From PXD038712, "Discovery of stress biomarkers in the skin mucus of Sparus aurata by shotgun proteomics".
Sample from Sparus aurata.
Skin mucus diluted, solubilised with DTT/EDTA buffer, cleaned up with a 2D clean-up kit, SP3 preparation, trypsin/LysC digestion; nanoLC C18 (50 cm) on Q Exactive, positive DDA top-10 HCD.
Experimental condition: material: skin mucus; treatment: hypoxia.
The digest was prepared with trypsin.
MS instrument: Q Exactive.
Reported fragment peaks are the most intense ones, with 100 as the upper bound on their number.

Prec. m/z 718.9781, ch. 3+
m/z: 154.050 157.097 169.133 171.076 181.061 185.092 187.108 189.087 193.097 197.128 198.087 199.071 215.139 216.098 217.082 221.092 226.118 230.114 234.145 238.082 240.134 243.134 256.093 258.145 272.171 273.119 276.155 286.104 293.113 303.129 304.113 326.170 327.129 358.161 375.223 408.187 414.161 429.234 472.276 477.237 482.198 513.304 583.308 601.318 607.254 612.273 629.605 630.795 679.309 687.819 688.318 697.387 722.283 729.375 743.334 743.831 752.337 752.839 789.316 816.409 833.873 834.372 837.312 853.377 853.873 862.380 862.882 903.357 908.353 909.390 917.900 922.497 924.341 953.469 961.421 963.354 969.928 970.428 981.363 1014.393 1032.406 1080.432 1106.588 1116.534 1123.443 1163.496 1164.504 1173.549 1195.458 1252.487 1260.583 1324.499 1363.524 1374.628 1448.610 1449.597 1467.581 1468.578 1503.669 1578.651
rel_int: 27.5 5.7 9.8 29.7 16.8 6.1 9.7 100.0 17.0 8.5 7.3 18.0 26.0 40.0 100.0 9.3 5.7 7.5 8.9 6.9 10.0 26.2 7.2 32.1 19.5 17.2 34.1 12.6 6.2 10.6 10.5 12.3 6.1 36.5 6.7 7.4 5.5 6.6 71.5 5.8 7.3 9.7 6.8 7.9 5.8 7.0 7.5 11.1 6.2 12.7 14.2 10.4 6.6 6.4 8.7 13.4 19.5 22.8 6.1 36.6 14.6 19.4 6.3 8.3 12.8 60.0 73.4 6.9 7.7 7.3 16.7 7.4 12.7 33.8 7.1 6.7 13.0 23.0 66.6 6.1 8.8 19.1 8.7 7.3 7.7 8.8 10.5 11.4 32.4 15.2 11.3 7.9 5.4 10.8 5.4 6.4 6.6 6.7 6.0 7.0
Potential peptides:
1. SESQGYENSGYHSQEPVEK | very high
Calculated monoisotopic mass: 2153.9138 Da
Backbone bonds with an ion: 16 of 18
Protein: Calpain-1 catalytic subunit-like (LOC115565931, A0A671WT99)
Taxon: Sparus aurata
Precursor neutral mass: 2153.912 Da
Residues the ladder does not order: S1-E2, E18-K19
Peaks accounted for:
m/z 169.133: int(PV-CO)
m/z 189.087: a2
m/z 193.097: int(GY-CO)
m/z 197.128: int(PV)
m/z 198.087: int(SQ-H2O)
m/z 199.071: b2-H2O
m/z 216.098: int(SQ)
m/z 217.082: b2
m/z 221.092: int(GY)
m/z 258.145: y2-H2O
m/z 273.119: int(SQG)
m/z 276.155: y2
m/z 286.104: b3-H2O
m/z 293.113: int(YE)
m/z 304.113: b3
m/z 326.170: int(EPV)
m/z 375.223: y3
m/z 414.161: b4-H2O
m/z 472.276: y4
m/z 477.237: y8++
m/z 482.198: int(HSQE)
m/z 583.308: y5-H2O
m/z 601.318: y5
m/z 630.795: y11++
m/z 679.309: y12-NH3++
m/z 687.819: y12++
m/z 688.318: y12++ isotope
m/z 729.375: y6
m/z 743.334: y13-H2O++
m/z 743.831: y13-NH3++
m/z 752.337: y13++
m/z 752.839: y13++ isotope
m/z 816.409: y7
m/z 833.873: y14++
m/z 834.372: y14++ isotope
m/z 853.377: y15-H2O++
m/z 853.873: y15-NH3++
m/z 862.380: y15++
m/z 862.882: y15++ isotope
m/z 917.900: y16-NH3++
m/z 953.469: y8
m/z 961.421: y17-NH3++
m/z 969.928: y17++
m/z 970.428: y17++ isotope
m/z 1116.534: y9
m/z 1173.549: y10
m/z 1260.583: y11
m/z 1374.628: y12
m/z 1503.669: y13
Likely co-fragmented peptide: IEDVGSDDEEDSK [z=2] - y2 234.145, b2 243.134, b3 358.161, y5 607.254, y6 722.283, y7 837.312, y8 924.341, y9 981.363, y10 1080.432, y11 1195.458, y12 1324.499